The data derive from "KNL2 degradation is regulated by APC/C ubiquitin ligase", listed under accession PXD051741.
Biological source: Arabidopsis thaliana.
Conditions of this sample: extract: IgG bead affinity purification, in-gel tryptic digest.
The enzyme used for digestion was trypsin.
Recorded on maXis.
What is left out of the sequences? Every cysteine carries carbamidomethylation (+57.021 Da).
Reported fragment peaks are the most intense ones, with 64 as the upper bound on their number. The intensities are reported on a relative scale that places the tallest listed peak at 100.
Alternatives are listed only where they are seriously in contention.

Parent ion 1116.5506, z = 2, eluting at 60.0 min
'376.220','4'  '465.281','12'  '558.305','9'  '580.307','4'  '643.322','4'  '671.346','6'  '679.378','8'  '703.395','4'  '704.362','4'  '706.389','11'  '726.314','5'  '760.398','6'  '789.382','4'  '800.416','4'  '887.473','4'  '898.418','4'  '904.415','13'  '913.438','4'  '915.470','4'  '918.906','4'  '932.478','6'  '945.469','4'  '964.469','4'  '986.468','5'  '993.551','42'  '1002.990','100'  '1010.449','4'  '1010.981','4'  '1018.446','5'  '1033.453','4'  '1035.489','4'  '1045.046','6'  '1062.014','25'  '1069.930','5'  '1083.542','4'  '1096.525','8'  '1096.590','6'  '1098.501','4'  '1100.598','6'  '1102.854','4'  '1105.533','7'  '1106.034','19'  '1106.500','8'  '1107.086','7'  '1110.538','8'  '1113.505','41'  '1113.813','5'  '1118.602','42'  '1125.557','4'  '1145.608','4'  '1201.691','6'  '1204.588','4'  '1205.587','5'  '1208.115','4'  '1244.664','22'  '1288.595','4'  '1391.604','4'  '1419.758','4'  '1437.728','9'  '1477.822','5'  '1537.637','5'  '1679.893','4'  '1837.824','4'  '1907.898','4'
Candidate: NLPPSAVGDSGNFDAMGLLAASK
How sure: 0.60
Other possibilities: -
Measured neutral mass: 2231.087 Da
Peaks accounted for:
376.220 y4
580.307 b6
679.378 b7
1002.990 y21++